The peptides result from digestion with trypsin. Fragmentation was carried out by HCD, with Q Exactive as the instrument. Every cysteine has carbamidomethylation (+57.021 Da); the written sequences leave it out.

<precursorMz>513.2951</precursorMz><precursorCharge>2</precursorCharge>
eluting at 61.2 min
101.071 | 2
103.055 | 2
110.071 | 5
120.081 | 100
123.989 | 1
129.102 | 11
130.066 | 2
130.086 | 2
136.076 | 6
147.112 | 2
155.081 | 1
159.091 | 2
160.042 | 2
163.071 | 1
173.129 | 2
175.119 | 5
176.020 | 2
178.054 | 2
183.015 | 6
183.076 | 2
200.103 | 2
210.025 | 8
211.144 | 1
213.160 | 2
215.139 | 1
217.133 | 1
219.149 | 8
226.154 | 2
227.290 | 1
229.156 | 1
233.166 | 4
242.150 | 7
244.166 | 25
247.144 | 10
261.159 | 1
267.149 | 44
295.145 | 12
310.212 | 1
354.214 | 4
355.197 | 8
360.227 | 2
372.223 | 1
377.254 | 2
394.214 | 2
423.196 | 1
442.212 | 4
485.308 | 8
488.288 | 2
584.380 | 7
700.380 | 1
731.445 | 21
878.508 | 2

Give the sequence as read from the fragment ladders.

The precursor at m/z 513.2951, charge 2+, has a neutral mass of 1024.576 Da.

y ladder, read from the C-terminal end, beginning with water plus a proton (19.018):
y1 147.112: +128.094 = K
y2 244.166: +97.054 = P
y3 372.223: +128.057 = Q
y4 485.308: +113.085 = L/I
y5 584.380: +99.072 = V
y6 731.445: +147.065 = F
y7 878.508: +147.063 = F
What is left from the last y ion to MH+: 147.07 = F

b ladder from the N-terminus, baseline proton = 1.007:
b2 295.145: +294.138 = tentatively F + F
b3 442.212: +147.067 = F

FFFVLQPK, calculated mass 1024.575 Da, is the peptide that was matched. The steps do not tell L from I, so the letters chosen there are not shown by the ladders.

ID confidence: 99%
Assigned peaks: 101.071 (imm Q), 120.081 (imm F), 129.102 (y1-H2O), 130.086 (y1-NH3), 147.112 (y1), 213.160 (int. VL), 219.149 (int. FV-CO), 226.154 (y2-H2O), 242.150 (int. LQ), 244.166 (y2), 247.144 (int. FV), 267.149 (a2), 295.145 (b2), 354.214 (y3-H2O), 355.197 (y3-NH3), 360.227 (int. FVL), 372.223 (y3), 394.214 (int. FFV), 442.212 (b3), 485.308 (y4), 488.288 (int. FVLQ), 584.380 (y5), 731.445 (y6), 878.508 (y7)